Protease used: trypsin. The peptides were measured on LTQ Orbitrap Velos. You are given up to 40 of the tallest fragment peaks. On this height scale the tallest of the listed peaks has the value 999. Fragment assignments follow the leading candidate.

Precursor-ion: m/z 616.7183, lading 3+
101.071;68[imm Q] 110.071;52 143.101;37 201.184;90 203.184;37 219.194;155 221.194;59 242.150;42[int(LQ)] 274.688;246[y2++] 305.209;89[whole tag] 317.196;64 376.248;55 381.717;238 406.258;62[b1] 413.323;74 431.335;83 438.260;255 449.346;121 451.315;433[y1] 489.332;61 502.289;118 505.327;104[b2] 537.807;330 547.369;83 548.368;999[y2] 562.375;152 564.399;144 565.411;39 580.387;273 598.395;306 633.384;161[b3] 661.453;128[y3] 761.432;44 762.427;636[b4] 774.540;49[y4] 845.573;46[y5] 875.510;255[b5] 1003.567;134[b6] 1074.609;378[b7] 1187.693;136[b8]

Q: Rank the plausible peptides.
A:
- [iTRAQ8plex]-TVQELQALLPK[iTRAQ8plex], very high

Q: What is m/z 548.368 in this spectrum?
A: m/z 548.368 is identified as y2, representing the last 2 residues (PK), charge 1+.

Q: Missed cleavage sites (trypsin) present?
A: Zero missed sites.